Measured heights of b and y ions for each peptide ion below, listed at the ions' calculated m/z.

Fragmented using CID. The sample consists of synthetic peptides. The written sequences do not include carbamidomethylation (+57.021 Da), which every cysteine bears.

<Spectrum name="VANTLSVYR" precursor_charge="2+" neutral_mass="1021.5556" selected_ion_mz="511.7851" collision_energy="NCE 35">
<mass>923.495 852.457 848.451 738.414 685.388 637.367 586.320 524.283 499.287 462.251 437.251 426.732 386.203 338.182 319.187 285.156 175.119 171.113</mass>
<intensity>5 41 1 17 1 34 3 100 44 2 14 15 15 12 1 5 2 9</intensity>
<ion>"y8" "y7" "b8" "y6" "b7" "y5" "b6" "y4" "b5" "y8++" "y3" "y7++" "b4" "y2" "y5++" "b3" "y1" "b2"</ion>
</Spectrum>

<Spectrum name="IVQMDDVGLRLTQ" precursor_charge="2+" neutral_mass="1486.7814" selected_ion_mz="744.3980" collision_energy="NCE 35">
<mass>1341.719 1275.636 1240.672 1147.578 1127.588 1016.537 971.487 901.510 858.403 801.381 786.483 702.313 687.415 638.322 630.393 620.840 587.286 574.292 564.298 517.309 508.772 472.259 361.208 344.211 341.218 248.124 213.160</mass>
<intensity>100 2 16 7 16 7 10 6 4 9 12 10 27 15 8 5 3 1 4 20 1 2 5 1 4 5 1</intensity>
<ion>"b12" "y11" "b11" "y10" "b10" "y9" "b9" "y8" "b8" "b7" "y7" "b6" "y6" "y11++" "y5" "b11++" "b5" "y10++" "b10++" "y4" "y9++" "b4" "y3" "y6++" "b3" "y2" "b2"</ion>
</Spectrum>

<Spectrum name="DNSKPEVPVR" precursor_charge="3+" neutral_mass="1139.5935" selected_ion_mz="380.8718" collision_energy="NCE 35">
<mass>867.421 770.368 696.404 671.299 599.351 542.257 483.748 470.309 456.269 445.204 434.214 412.753 385.688 371.240 348.706 336.153 317.109 300.179 274.187 235.658 230.077 223.106 186.124 175.119</mass>
<intensity>1 5 3 10 1 1 1 4 64 1 1 6 1 100 6 6 2 1 7 2 14 1 43 2</intensity>
<ion>"b8" "b7" "y6" "b6" "y5" "b5" "b9++" "y4" "y8++" "b4" "b8++" "y7++" "b7++" "y3" "y6++" "b6++" "b3" "y5++" "y2" "y4++" "b2" "b4++" "y3++" "y1"</ion>
</Spectrum>

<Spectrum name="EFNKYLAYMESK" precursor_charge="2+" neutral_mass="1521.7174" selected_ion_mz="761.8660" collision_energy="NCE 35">
<mass>1393.682 1376.619 1289.587 1246.614 1160.544 1132.571 1029.504 1004.476 866.441 841.412 795.404 728.328 697.345 682.320 657.291 645.297 623.810 566.789 519.256 515.256 494.228 421.210 398.205 391.161 363.187 277.118 234.145</mass>
<intensity>1 6 15 9 5 14 11 100 10 69 12 54 33 14 41 3 16 8 9 2 26 1 1 4 8 4 13</intensity>
<ion>"y11" "b11" "b10" "y10" "b9" "y9" "b8" "y8" "b7" "y7" "b6" "y6" "y11++" "b5" "y5" "b10++" "y10++" "y9++" "b4" "b8++" "y4" "y7++" "b6++" "b3" "y3" "b2" "y2"</ion>
</Spectrum>

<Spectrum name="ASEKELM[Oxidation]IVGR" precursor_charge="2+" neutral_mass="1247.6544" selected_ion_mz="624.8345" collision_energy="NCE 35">
<mass>1090.593 1074.550 1017.529 961.550 918.460 833.455 805.376 704.412 658.341 591.328 589.316 545.257 509.268 481.279 444.293 417.231 416.214 403.192 331.209 296.168 288.119 232.140 175.119</mass>
<intensity>5 4 22 14 7 100 9 63 16 32 28 47 3 61 24 1 13 1 18 1 3 21 1</intensity>
<ion>"y9" "b10" "b9" "y8" "b8" "y7" "b7" "y6" "b6" "y5" "y10++" "b5" "b9++" "y8++" "y4" "y7++" "b4" "b7++" "y3" "y5++" "b3" "y2" "y1"</ion>
</Spectrum>

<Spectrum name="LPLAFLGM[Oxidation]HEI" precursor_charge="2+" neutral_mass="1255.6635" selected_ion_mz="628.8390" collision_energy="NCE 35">
<mass>1143.587 1125.576 1046.534 996.534 933.450 862.413 859.475 715.344 712.439 655.418 602.260 572.297 563.292 545.239 542.334 523.771 498.770 467.229 431.710 398.203 395.265 358.176 324.228 261.145 211.144</mass>
<intensity>5 2 24 13 40 60 8 42 5 27 68 100 70 8 32 8 21 2 3 14 18 1 15 2 15</intensity>
<ion>"y10" "b10" "y9" "b9" "y8" "y7" "b8" "y6" "b7" "b6" "y5" "y10++" "b10++" "y4" "b5" "y9++" "b9++" "y8++" "y7++" "y3" "b4" "y6++" "b3" "y2" "b2"</ion>
</Spectrum>

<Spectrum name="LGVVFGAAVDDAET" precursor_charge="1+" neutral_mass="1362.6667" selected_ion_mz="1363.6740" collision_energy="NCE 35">
<mass>1250.590 1244.616 1193.568 1115.573 1094.500 1044.536 995.432 929.509 848.363 814.482 791.342 720.305 715.414 649.268 644.377 573.340 550.199 516.318</mass>
<intensity>1 100 2 41 12 33 27 21 11 39 4 5 28 1 11 2 1 2</intensity>
<ion>"y13" "b13" "y12" "b12" "y11" "b11" "y10" "b10" "y9" "b9" "y8" "y7" "b8" "y6" "b7" "b6" "y5" "b5"</ion>
</Spectrum>

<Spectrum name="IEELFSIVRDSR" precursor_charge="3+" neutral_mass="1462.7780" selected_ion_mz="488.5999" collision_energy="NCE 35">
<mass>1092.616 931.513 832.464 832.445 745.432 719.361 675.854 632.347 632.329 611.333 601.824 546.812 544.311 533.279 485.261 416.735 377.178 373.219 372.177 316.677 267.143 262.151 243.134 189.093 175.119</mass>
<intensity>1 1 1 1 1 1 14 1 1 100 3 12 1 1 1 3 1 1 3 1 1 10 12 1 1</intensity>
<ion>"y9" "b8" "y7" "b7" "y6" "b6" "y11++" "y5" "b5" "y10++" "b10++" "y9++" "b9++" "y4" "b4" "y7++" "y3" "y6++" "b3" "y5++" "y4++" "y2" "b2" "y3++" "y1"</ion>
</Spectrum>

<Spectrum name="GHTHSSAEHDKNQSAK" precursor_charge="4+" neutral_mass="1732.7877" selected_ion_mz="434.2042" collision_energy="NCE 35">
<mass>807.338 790.405 675.378 651.308 651.284 607.792 594.263 564.276 559.596 547.283 530.216 529.901 528.757 520.226 513.910 506.222 480.227 472.702 464.236 405.530 404.173 396.511 395.706 376.520 353.813 352.840 339.651 338.193 315.470 309.826 305.182 304.133 296.135 274.145 260.617 226.770 218.150 217.124 217.101 203.091 195.088 147.113</mass>
<intensity>7 4 15 57 57 54 8 53 38 30 32 32 5 8 100 14 20 5 31 11 13 35 60 2 23 4 4 29 10 2 5 6 7 2 11 3 3 15 15 11 33 11</intensity>
<ion>"b8" "y7" "y6" "y12++" "b12++" "y11++" "b11++" "y10++" "y15+++" "y5" "b10++" "b15+++" "y9++" "b5" "y14+++" "b14+++" "y13+++" "b9++" "y8++" "y11+++" "b8++" "b11+++" "y7++" "y10+++" "b10+++" "y9+++" "b7++" "y6++" "b9+++" "y8+++" "y3" "b6++" "b3" "y5++" "b5++" "b7+++" "y2" "y4++" "b4++" "b6+++" "b2" "y1"</ion>
</Spectrum>

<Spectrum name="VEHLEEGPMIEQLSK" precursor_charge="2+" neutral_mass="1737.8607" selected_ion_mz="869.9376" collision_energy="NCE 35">
<mass>1639.800 1592.762 1510.757 1505.730 1392.646 1373.698 1264.588 1260.614 1135.545 1131.571 1022.461 1002.529 945.507 891.421 848.455 820.403 796.885 794.368 755.882 753.369 737.346 717.414 696.827 687.353 632.798 608.304 604.330 568.276 566.289 511.734 479.261 475.287 473.257 446.214 397.688 366.177 347.229</mass>
<intensity>1 2 1 6 5 19 8 41 14 35 6 56 29 1 5 5 4 22 100 4 40 6 1 2 1 20 15 1 2 1 14 6 1 1 1 17 3</intensity>
<ion>"y14" "b14" "y13" "b13" "b12" "y12" "b11" "y11" "b10" "y10" "b9" "y9" "y8" "b8" "y7" "y14++" "b14++" "b7" "y13++" "b13++" "b6" "y6" "b12++" "y12++" "b11++" "b5" "y5" "b10++" "y10++" "b9++" "b4" "y4" "y8++" "b8++" "b7++" "b3" "y3"</ion>
</Spectrum>